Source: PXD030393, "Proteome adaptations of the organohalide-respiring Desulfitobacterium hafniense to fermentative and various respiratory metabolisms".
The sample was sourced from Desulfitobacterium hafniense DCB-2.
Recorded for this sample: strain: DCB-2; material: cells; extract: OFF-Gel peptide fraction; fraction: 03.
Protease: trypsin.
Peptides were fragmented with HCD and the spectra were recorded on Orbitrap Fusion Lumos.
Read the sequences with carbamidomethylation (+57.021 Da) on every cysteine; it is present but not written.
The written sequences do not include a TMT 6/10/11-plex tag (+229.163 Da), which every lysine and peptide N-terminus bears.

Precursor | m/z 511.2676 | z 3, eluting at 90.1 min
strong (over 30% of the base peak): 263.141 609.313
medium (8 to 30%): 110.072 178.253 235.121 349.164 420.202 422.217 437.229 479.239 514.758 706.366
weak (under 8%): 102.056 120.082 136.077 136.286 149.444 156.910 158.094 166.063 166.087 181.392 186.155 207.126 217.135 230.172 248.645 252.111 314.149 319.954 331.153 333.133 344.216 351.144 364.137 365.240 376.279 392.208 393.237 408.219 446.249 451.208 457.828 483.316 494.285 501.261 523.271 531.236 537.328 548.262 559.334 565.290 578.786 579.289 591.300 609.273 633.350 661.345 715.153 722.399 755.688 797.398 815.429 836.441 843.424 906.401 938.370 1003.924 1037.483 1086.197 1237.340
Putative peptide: YTDPHNAQLPF, probability 99%
Modifications: only the fixed ones
Monoisotopic mass: 1530.7670 Da
Backbone bonds with an ion: 10 of 10
Specificity: one end was not made by the enzyme
Annotated peaks: [(110.072, "imm H"), (120.082, "imm F"), (136.077, "imm Y"), (166.087, "y(1)"), (207.126, "internal PH-CO"), (230.172, "intact tag"), (235.121, "internal PH"), (252.111, "internal HN"), (263.141, "y(2)"), (314.149, "internal NAQ"), (349.164, "internal PHN"), (365.240, "a(1)"), (393.237, "b(1)"), (420.202, "internal PHNA"), (422.217, "b(5)++"), (451.208, "internal HNAQ"), (479.239, "b(6)++"), (494.285, "b(2)"), (514.758, "b(7)++"), (548.262, "internal PHNAQ"), (578.786, "b(8)++"), (579.289, "b(8)++ 13C"), (591.300, "b(3)-H2O"), (609.313, "b(3)"), (661.345, "internal PHNAQL"), (706.366, "b(4)"), (815.429, "a(5)"), (843.424, "b(5)")]